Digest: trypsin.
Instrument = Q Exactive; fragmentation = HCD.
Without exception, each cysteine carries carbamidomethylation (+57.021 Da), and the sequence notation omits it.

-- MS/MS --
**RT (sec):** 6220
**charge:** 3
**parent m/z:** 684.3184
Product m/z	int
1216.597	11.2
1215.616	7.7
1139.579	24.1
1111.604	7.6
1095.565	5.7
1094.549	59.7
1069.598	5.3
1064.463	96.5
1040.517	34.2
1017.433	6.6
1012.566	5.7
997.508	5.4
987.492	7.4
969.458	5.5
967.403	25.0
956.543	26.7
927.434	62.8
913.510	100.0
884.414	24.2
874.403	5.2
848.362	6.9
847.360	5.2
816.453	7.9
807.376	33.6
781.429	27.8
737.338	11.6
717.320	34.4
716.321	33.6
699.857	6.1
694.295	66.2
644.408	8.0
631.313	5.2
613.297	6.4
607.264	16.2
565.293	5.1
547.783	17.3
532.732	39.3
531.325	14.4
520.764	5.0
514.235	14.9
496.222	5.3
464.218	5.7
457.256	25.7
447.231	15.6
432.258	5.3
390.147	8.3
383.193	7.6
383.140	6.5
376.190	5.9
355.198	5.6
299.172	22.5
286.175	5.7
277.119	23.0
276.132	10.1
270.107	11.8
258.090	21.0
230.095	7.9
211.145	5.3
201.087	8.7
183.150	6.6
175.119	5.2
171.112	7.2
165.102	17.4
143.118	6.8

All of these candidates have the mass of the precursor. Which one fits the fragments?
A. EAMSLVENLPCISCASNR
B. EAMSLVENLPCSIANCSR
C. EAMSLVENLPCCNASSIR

EAMSLVENLPCISCASNR (A). Ion matches (b and y): 13 for A, 10 for B and 9 for C.

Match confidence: confident, 99%
Ions assigned: {"y1": 175.119, "b2": 201.087, "y3": 376.190, "y4": 447.231, "b5-H2O": 514.235, "y9²⁺": 532.732, "y5": 607.264, "b6-H2O": 613.297, "b6": 631.313, "y6": 694.295, "y7": 807.376, "b8": 874.403, "y8": 967.403, "b9-H2O": 969.458, "b9": 987.492, "y9": 1064.463}
Probable co-eluting peptide: WRPVASDDIVPGDIVSIGR (3+), giving y4 432.258, y5 531.325, y6 644.408, y8 816.453, y9 913.510, b8 927.434, b9 1040.517, b10 1139.579